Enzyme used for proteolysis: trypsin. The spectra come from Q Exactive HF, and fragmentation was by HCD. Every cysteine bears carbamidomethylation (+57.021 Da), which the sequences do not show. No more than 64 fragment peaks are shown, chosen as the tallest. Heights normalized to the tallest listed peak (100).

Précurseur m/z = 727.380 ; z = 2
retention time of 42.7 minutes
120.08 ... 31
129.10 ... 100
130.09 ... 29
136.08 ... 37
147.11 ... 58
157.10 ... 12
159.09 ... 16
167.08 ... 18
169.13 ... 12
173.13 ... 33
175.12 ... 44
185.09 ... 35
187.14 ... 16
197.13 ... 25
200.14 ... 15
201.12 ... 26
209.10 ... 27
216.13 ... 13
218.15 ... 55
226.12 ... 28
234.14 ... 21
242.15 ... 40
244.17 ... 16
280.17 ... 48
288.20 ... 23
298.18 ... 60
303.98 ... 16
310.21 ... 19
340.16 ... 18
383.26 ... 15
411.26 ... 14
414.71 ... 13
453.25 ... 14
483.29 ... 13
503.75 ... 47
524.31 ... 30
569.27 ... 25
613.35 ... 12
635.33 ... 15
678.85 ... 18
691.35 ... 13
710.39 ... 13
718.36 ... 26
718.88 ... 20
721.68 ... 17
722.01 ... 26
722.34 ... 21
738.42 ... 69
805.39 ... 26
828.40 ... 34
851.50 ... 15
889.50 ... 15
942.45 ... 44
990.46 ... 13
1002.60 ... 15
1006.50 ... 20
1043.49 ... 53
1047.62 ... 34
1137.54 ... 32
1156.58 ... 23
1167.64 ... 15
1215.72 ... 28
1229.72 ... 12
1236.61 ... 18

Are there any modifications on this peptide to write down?
The answer is no.

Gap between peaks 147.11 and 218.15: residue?
A difference of 71.04 is observed; it matches alanine (A), residue mass 71.04.

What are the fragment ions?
{"129.10": "y1-H2O", "130.09": "y1-NH3", "147.11": "y1", "157.10": "a2", "167.08": "b2-H2O", "185.09": "b2", "200.14": "y2-H2O", "201.12": "y2-NH3", "218.15": "y2", "280.17": "b3-H2O", "298.18": "b3", "383.26": "a4", "411.26": "b4", "503.75": "b9(2+)", "569.27": "b10(2+)", "635.33": "y11(2+)", "678.85": "y12(2+)", "691.35": "y6", "718.36": "prec-H2O(2+)", "805.39": "y7", "942.45": "y8", "1006.50": "b9", "1043.49": "y9", "1137.54": "b10", "1156.58": "y10", "1236.61": "b11"}

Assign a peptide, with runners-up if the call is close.
PSLLTHNENMVAK - confident

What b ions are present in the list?
b2, b3, b4, b9, b10 and b11.